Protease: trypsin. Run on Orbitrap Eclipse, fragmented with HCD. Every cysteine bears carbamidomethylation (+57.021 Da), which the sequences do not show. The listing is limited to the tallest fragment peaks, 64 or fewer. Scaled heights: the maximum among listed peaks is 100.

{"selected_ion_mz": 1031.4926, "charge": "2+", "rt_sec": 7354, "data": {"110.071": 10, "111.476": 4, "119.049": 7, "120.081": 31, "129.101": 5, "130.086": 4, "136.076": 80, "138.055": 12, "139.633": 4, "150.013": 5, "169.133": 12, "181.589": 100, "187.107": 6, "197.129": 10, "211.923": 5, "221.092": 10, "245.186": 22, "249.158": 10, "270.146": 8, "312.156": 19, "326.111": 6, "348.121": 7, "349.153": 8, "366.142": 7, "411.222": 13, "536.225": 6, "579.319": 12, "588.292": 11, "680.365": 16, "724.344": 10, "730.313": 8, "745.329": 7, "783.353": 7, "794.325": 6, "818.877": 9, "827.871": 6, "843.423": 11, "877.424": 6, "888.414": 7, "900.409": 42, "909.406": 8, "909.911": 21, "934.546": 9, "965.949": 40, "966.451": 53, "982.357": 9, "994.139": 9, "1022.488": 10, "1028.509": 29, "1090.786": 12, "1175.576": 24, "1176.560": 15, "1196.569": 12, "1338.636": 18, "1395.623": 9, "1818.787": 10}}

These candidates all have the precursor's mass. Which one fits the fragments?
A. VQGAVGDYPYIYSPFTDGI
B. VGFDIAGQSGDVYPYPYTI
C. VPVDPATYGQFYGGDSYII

(C)
In terms of matched b and y ions, the counts are 1 for A, 0 for B and 10 for C.

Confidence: very strong
Annotated peaks: y2+ +II = 245.186; y7+ = 724.344; b2+ +VP = 197.129; b4+ +VD = 411.222; b6+ +PA = 579.319; b7+ +T = 680.365; b8+ +Y = 843.423; b10+ +GQ = 1028.509; b11+ +F = 1175.576; b12+ +Y = 1338.636; a2+ = 169.133; precursor-H2O++ = 1022.488; internal PAT = 270.146; internal PVD = 312.156; internal YGQ = 349.153; Imm-F = 120.081; Imm-Y = 136.076